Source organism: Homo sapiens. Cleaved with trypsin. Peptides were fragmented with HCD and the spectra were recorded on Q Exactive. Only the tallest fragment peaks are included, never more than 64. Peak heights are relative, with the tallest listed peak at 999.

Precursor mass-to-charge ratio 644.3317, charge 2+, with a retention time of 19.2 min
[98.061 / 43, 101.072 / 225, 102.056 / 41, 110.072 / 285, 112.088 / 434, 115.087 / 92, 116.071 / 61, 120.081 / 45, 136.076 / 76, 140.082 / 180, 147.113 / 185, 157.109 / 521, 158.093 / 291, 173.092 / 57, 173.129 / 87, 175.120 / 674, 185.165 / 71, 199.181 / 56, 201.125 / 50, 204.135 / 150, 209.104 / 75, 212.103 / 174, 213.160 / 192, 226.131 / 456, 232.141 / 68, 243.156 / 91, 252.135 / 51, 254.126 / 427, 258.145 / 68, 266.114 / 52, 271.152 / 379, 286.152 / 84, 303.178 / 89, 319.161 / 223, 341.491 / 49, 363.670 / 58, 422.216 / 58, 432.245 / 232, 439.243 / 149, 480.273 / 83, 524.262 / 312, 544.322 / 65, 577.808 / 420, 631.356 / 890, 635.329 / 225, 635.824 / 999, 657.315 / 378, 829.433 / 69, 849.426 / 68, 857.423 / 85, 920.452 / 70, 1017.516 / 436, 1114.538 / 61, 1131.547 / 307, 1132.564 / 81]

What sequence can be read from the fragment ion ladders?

From precursor m/z 644.3317 and charge 2+, the neutral mass comes to 1286.649 Da.

With water plus a proton (19.018) as the starting point, the y ladder from the C-terminus reads:
y1 175.120: +156.102 = R
y2 232.141: +57.021 = G
y3 303.178: +71.037 = A
y5 544.322: +241.144 = a gap, perhaps L/I + Q
y6 631.356: +87.034 = S
y 849.426: +218.070 = a gap, perhaps A + M(+15.99), or M + S
y 920.452: +71.026 = A
y 1017.516: +97.064 = P
y 1131.547: +114.031 = N
MH+ minus the last y ion: 156.11 = R

b ladder, starting at 1.007 for a proton, read from the N-terminus:
b2 271.152: +270.145 = a gap, perhaps N + R
b4 439.243: +168.091 = a gap, perhaps A + P
b 657.315: +218.072 = a gap, perhaps A + M(+15.99), or M + S
b 857.423: +200.108 = a gap, perhaps L/I + S, or T + V

Joining the ladders at b 857.423 and y 544.322: 113.08 = L/I
Joining the ladders at b 857.423 and y 303.178: 128.06 = Q

These steps get as far as RNPA<gap 218.072>SLQAGR, leaving the gaps open. Leu and Ile weigh the same, so both are written L.

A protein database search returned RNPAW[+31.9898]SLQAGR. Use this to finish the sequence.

W[+31.9898] weighs 218.069, for the gap of 218.072.
Its calculated mass is 1286.648 Da, and the precursor gives 1286.649.

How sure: very likely, 90%
Explained peaks:
* 635.824 = precursor-NH3 2+
* 631.356 = y6
* 175.120 = y1
* 157.109 = y1-H2O
* 1017.516 = y9
* 112.088 = immonium R-NH3
* 254.126 = b2-NH3
* 271.152 = b2
* 657.315 = b5
* 1131.547 = y10
* 158.093 = y1-NH3
* 101.072 = immonium Q
* 635.329 = precursor-H2O 2+
* 212.103 = int. NP
* 439.243 = b4
* 243.156 = a2
* 303.178 = y3
* 173.129 = int. SL-CO
* 857.423 = b7
* 286.152 = y3-NH3
* 920.452 = y8
* 829.433 = a7
* 849.426 = y7
* 232.141 = y2
* 544.322 = y5
* 1114.538 = y10-NH3
* 363.670 = b6-H2O 2+
* 422.216 = b4-NH3
* 201.125 = int. SL